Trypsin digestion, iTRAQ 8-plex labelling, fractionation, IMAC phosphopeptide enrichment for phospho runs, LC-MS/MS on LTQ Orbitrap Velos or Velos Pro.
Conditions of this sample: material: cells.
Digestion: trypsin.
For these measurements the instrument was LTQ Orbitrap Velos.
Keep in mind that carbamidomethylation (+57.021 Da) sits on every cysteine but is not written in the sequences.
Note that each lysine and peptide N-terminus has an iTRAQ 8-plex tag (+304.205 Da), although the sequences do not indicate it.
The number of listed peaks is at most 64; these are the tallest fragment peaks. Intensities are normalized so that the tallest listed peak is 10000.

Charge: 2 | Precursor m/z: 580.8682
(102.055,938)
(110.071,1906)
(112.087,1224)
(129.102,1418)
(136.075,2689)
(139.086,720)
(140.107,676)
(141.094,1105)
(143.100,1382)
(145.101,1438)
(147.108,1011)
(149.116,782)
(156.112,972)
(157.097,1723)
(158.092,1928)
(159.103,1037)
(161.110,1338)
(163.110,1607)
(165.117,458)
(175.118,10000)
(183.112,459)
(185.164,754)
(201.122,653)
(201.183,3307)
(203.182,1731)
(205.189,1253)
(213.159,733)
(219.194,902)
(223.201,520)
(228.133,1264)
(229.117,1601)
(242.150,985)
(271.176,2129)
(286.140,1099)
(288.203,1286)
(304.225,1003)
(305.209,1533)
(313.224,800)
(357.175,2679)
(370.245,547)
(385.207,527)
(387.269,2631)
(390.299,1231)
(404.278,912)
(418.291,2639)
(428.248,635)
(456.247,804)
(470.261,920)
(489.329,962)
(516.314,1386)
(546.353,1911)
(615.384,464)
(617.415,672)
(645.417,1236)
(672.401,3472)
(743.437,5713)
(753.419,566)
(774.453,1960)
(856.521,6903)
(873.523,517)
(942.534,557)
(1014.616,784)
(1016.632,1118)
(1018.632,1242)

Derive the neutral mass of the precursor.
A neutral mass of 1159.722 Da follows from (m/z − 1.00728) × 2.

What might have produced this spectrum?
  IAGVEVLR, confident, 99%

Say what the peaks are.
{"y1": 175.118, "y7": 743.437, "y6": 672.401, "AGVE internal": 357.175, "b1": 418.291, "y3": 387.269, "y2-NH3": 271.176, "b5": 774.453, "y1-NH3": 158.092, "b3": 546.353, "GV internal": 157.097, "VE internal": 229.117, "intact tag": 305.209, "GV-CO internal": 129.102, "y4": 516.314, "y2": 288.203, "AGV internal": 228.133, "b4": 645.417, "a1": 390.299, "imm R-NH3": 112.087, "GVE internal": 286.140, "b2": 489.329, "imm E": 102.055, "VL-CO internal": 185.164, "VL internal": 213.159, "VE-CO internal": 201.122, "y3-NH3": 370.245, "GVEV internal": 385.207, "b6": 873.523, "y5": 615.384}